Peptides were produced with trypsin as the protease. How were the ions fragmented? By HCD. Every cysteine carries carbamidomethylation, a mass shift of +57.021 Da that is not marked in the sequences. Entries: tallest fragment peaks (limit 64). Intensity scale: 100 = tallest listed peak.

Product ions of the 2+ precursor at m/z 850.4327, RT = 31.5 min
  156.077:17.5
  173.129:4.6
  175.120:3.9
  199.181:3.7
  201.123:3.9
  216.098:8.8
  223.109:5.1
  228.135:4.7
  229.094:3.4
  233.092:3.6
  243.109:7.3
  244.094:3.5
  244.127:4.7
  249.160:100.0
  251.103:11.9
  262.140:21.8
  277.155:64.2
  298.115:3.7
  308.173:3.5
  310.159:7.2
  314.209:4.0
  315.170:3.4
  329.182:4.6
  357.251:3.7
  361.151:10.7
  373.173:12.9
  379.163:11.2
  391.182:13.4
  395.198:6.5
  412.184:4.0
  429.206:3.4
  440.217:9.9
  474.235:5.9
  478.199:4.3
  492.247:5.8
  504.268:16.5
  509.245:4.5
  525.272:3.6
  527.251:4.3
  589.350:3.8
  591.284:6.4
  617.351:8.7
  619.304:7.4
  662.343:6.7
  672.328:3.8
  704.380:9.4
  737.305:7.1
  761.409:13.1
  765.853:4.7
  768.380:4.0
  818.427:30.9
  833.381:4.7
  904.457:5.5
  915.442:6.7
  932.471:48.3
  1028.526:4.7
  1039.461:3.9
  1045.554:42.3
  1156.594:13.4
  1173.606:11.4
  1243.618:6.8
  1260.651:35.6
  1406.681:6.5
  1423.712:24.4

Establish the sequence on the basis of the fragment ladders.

The 2+ precursor at m/z 850.4327 corresponds to a neutral mass of 1698.851 Da.

In the y series, reading runs from the C-terminus and begins at water plus a proton (19.018):
y2 262.140: +243.122 = perhaps D + K, or R + S (order unknown)
y3 391.182: +129.042 = E
y4 504.268: +113.086 = L/I
y5 617.351: +113.083 = L/I
y6 704.380: +87.029 = S
y7 761.409: +57.029 = G
y8 818.427: +57.018 = G
y9 932.471: +114.044 = N
y10 1045.554: +113.083 = L/I
y11 1173.606: +128.052 = Q
y12 1260.651: +87.045 = S
y13 1423.712: +163.061 = Y
The gap from the last y ion to the whole peptide (MH+) is 276.15, which corresponds to perhaps L/I + Y (order unknown)

b ladder, starting at 1.007 for a proton, read from the N-terminus:
b2 277.155: +276.148 = perhaps L/I + Y (order unknown)
b3 440.217: +163.062 = Y
b4 527.251: +87.034 = S

That gives (276.148 Da)YSQLNGGSLLE(243.122 Da); these steps do not settle the rest. L stands for leucine or isoleucine, which have the same mass.

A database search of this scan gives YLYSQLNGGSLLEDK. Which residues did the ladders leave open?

276.148 = YL (calculated 276.147)
243.122 = DK (calculated 243.122)
Its calculated mass is 1698.846 Da, and the precursor gives 1698.851.

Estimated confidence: 99%
Fragment ions: 173.129 -> int(SL-CO); 201.123 -> int(SL); 216.098 -> int(SQ); 223.109 -> int(YS-CO); 228.135 -> int(LN); 229.094 -> int(NGG); 233.092 -> int(YS-H2O); 244.127 -> y2-H2O; 249.160 -> a2; 251.103 -> int(YS); 262.140 -> y2; 277.155 -> b2; 314.209 -> int(SLL); 329.182 -> int(SQL); 361.151 -> int(YSQ-H2O); 373.173 -> y3-H2O; 379.163 -> int(YSQ); 391.182 -> y3; 440.217 -> b3; 492.247 -> int(LYSQ); 504.268 -> y4; 509.245 -> b4-H2O; 527.251 -> b4; 617.351 -> y5; 704.380 -> y6; 761.409 -> y7; 818.427 -> y8; 915.442 -> y9-NH3; 932.471 -> y9; 1028.526 -> y10-NH3; 1045.554 -> y10; 1156.594 -> y11-NH3; 1173.606 -> y11; 1243.618 -> y12-NH3; 1260.651 -> y12; 1406.681 -> y13-NH3; 1423.712 -> y13